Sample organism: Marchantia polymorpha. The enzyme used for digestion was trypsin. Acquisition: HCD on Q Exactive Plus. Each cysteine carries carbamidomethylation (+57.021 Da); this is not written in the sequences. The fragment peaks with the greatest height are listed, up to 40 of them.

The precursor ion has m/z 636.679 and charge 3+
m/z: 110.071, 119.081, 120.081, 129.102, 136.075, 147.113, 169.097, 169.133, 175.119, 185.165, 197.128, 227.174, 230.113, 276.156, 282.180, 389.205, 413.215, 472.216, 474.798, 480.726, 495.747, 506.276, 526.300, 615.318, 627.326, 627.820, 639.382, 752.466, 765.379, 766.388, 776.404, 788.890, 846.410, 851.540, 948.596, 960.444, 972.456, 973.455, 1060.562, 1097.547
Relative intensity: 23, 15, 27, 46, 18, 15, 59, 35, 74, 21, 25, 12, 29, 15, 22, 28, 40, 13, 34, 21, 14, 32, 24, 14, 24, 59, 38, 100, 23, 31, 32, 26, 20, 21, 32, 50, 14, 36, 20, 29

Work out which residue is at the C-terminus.
K, lysine.

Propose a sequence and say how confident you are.
1. TQKVEMENPVILIHEK (0.99)

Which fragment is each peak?
| m/z | ion |
|---|---|
| 752.466 | y6 |
| 960.444 | b8 |
| 129.102 | y1-H2O |
| 413.215 | y3 |
| 639.382 | y5 |
| 474.798 | y8++ |
| 948.596 | y8 |
| 230.113 | b2 |
| 526.300 | y4 |
| 110.071 | Imm-H |
| 851.540 | y7 |
| 480.726 | b8++ |
| 846.410 | b7 |
| 276.156 | y2 |
| 147.113 | y1 |
| 472.216 | b8-NH3++ |

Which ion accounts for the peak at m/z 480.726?
The identity of the m/z 480.726 peak is b8++: the first 8 residues (TQKVEMEN), charge 2+.

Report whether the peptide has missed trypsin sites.
Missed cleavages: 1; C-terminal to K3.